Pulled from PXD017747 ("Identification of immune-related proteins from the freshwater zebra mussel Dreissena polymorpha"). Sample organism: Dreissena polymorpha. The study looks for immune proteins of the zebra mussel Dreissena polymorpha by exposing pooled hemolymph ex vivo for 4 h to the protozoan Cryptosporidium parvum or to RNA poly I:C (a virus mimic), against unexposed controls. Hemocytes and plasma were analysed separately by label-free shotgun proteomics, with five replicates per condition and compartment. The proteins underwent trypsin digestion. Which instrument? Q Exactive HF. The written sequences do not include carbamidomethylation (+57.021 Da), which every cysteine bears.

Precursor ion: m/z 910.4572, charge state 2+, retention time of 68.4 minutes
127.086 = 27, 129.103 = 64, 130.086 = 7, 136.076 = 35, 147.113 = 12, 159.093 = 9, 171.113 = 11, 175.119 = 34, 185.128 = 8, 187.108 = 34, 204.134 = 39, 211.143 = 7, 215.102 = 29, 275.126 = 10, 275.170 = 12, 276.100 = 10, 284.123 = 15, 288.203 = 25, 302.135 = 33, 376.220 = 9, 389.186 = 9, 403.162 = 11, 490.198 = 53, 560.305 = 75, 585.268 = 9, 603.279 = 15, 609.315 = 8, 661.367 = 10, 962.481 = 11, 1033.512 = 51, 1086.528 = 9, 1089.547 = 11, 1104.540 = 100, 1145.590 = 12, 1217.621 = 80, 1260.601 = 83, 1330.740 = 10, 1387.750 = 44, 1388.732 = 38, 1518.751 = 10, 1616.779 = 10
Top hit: DVSMGIIAAMRDPSTAGK, 99%
Molecular formula: C75H130N22O26S2
Calculated monoisotopic mass: 1818.8968 Da
Mass error: +1.7 ppm
Explained intensity: 80%
Backbone bonds with an ion: 14 of 17
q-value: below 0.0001
Taxon: Dreissena polymorpha
Neutral mass: 1818.900 Da
Matched peaks:
1104.540: y11+
1260.601: b12+
1217.621: y12+
560.305: y6+
129.103: y1-H2O+
490.198: b5+
1033.512: y10+
1387.750: y14+
204.134: y2+
187.108: a2+
302.135: b3+
215.102: b2+
603.279: b6+
284.123: b3-H2O+
147.113: y1+
275.170: y3+
1145.590: b11+
171.113: int. GI
962.481: y9+
276.100: int. SMG
1616.779: b16+
1518.751: y15+
1330.740: y13+
376.220: y4+
1086.528: y11-H2O+
389.186: int. SMGI
585.268: b6-H2O+
609.315: y12++
185.128: int. IA
130.086: y1-NH3+